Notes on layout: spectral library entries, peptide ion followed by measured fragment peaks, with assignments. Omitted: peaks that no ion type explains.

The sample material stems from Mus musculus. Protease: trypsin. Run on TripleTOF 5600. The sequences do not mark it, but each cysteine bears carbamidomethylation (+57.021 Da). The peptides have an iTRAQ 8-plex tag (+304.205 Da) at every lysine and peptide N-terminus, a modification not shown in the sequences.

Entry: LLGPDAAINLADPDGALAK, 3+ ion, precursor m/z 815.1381
185.091  1148 int PD-CO; 200.139  829 int IN-CO; 213.086  1864 int PD; 228.131  1109 int IN; 270.108  3386 int GPD; 341.145  2266 int GPDA; 390.299  797 a1; 418.292  6436 b1; 451.314  4243 y1; 454.228  905 int PDGAL;
522.352  2590 y2; 531.375  3662 b2; 588.401  3564 b3; 635.434  2218 y3; 706.469  854 y4; 763.493  2061 y5; 800.481  3767 b5; 871.520  4329 b6; 878.533  869 y6; 942.548  10000 b7;
975.575  4011 y7; 1055.642  1710 b8; 1090.602  1340 y8; 1161.644  865 y9; 1169.672  2075 b9; 1282.756  826 b10; 1468.822  1223 b12
Est. probability: 99%